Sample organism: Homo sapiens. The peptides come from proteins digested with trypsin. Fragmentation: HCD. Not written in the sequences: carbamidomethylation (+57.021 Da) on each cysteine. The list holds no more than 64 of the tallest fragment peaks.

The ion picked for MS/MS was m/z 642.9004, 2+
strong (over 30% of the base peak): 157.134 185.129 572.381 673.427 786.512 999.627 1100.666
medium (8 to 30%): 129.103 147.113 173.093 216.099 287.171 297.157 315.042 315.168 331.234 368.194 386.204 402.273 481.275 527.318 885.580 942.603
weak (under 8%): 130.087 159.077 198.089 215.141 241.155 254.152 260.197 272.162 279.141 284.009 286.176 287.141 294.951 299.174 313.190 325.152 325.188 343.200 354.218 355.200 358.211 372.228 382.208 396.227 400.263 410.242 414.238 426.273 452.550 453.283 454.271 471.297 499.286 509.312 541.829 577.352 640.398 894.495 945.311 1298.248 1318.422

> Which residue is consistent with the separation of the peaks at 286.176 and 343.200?
The observed gap, 57.024, agrees with the residue mass of glycine (G), 57.021.

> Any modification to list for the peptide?
Negative.

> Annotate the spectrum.
y1 +K 147.113; y2 +L 260.197; y3 +A 331.234; y4 +A 402.273; y6 +GL 572.381; y7 +T 673.427; y8 +I 786.512; y9 +V 885.580; y10 +G 942.603; y11 +G 999.627; y12 +T 1100.666; b2 +IA 185.129; b3 +T 286.176; b4 +G 343.200; b6 +GV 499.286; y1-H2O 129.103; y1-NH3 130.087; y12-H2O^2 541.829; y13-H2O^2 577.352; b4-H2O 325.188; b5-H2O 382.208; b6-H2O 481.275; a2 157.134; a6 471.297; int(TG) 159.077; int(AT) 173.093; int(TGG-H2O) 198.089; int(IT) 215.141; int(TGG) 216.099; int(ITG-H2O) 254.152; int(ITG) 272.162; int(GLAA) 313.190; int(TGGV) 315.168

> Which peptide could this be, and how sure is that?
IATGGVITGLAALK (high, 99%)

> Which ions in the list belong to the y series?
y1, y2, y3, y4, y6, y7, y8, y9, y10, y11 and y12.